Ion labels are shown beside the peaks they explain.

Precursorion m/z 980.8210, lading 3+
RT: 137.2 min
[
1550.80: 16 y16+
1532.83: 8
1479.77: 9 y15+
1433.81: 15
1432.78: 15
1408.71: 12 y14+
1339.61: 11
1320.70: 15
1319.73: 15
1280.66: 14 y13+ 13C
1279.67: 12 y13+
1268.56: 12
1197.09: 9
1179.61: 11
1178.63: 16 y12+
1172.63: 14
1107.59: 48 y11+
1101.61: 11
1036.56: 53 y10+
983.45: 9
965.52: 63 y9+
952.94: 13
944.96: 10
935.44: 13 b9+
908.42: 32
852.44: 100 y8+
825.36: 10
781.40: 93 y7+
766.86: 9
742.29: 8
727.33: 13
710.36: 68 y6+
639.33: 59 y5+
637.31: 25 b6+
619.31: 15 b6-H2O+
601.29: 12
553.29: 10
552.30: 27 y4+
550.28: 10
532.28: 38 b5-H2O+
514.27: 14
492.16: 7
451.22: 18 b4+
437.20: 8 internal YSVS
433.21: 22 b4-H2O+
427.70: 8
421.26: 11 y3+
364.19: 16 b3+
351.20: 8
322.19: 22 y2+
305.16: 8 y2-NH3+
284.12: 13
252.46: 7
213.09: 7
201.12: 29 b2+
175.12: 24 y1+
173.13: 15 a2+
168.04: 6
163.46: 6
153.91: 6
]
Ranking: {"TVYSVSPSNPGSDVAAETAAALAAASMVFR": 0.99}
Modified residues: none | Molecular formula: C127H202N34O44S | Monoisotopic mass: 2939.4335 Da | Share of listed intensity explained: 71% | Precursor neutral mass: 2939.441 Da | Residues whose order the peaks leave open: T1-V2, V5-S6, P7-N9, P10-V14

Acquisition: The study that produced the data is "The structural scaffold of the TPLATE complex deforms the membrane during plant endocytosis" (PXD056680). Organism of origin: Arabidopsis thaliana. Protein digestion was performed with trypsin.